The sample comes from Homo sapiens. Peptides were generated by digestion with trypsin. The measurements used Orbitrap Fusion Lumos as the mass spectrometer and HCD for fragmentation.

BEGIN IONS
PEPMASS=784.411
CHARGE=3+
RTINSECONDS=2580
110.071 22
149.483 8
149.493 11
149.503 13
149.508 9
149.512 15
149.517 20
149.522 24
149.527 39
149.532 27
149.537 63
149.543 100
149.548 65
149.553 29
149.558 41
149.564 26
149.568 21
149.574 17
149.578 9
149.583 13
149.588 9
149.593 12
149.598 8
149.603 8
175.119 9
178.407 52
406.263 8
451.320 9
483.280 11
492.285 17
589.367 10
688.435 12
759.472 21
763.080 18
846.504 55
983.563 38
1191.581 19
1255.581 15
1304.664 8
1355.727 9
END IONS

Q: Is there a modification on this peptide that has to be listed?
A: Yes, the following: a TMTpro tag on the N-terminus and oxidation on M2.

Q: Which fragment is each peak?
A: y1 at 175.119; y5 at 589.367; y6 at 688.435; y7 at 759.472; y8 at 846.504; y9 at 983.563; y9^2 at 492.285; y13 at 1355.727; b1 at 406.263; b9 at 1255.581; y9-H2O^2 at 483.280; b9-CH4SO at 1191.581; b10-CH4SO at 1304.664; precursor-CH4SO^3 at 763.080; immonium H at 110.071

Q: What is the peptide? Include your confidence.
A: (+304.21)-TM(+15.99)LTNDGSDIHSAVLSTIR - confident

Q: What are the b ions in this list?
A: b1 and b9.

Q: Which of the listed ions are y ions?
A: y1, y5, y6, y7, y8, y9 and y13.

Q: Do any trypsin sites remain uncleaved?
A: No missed cleavages.

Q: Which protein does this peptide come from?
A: Phosphorylase b kinase regulatory subunit alpha, liver isoform (PHKA2, P46019), residues 569 to 587.